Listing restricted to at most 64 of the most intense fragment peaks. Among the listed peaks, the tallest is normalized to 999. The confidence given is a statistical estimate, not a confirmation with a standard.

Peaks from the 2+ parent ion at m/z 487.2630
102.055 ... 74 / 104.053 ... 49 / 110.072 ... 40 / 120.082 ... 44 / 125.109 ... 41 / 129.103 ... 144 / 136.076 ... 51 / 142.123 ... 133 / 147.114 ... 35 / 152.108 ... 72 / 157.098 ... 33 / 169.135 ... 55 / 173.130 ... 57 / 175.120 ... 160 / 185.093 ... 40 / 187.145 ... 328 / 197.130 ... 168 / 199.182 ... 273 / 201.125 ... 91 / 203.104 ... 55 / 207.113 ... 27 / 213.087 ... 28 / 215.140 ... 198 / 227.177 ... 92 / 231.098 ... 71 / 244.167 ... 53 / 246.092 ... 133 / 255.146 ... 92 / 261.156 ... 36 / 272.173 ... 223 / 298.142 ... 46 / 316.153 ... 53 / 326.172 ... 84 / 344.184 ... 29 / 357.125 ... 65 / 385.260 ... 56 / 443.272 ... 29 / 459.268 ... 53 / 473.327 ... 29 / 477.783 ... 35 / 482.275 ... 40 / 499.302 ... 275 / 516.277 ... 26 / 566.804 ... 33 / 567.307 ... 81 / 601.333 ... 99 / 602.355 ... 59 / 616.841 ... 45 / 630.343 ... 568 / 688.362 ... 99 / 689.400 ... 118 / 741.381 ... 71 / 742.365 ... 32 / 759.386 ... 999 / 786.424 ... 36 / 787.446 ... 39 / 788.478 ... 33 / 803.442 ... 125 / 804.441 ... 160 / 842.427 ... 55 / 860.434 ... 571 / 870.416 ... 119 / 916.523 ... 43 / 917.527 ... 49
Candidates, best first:
* LTEMNLPR	0.99
Formula: C41H72N12O13S; Calculated monoisotopic mass: 972.5063 Da; Intensity explained: 61%; Source protein: RNA polymerase sigma factor (DEACI_2546, A0A8S0XC67); Location: 5-12; Precursor neutral mass: 972.511 Da; Order not fixed by the main ion series: none
Fragment ions: 175.120 y1, 272.173 y2, 385.260 y3, 499.302 y4, 630.343 y5, 759.386 y6, 860.434 y7, 215.140 b2, 344.184 b3, 255.146 y2-NH3, 482.275 y4-NH3, 741.381 y6-H2O, 742.365 y6-NH3, 842.427 y7-H2O, 197.130 b2-H2O, 326.172 b3-H2O, 187.145 a2, 203.104 internal TE-CO, 213.087 internal TE-H2O, 231.098 internal TE, 246.092 internal MN, 102.055 Imm-E, 104.053 Imm-M

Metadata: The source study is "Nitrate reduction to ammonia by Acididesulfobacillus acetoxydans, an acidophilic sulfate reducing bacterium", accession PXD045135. The sample comes from Acididesulfobacillus acetoxydans. Experimental condition: strain: DSM 29876; material: cells; medium: anoxic basal medium with glycerol and yeast extract; time: mid-exponential phase; treatment: nitrate as electron acceptor (20 mM nitrate). Enzymatic digestion was performed using trypsin. These are HCD spectra acquired on Orbitrap Exploris 480.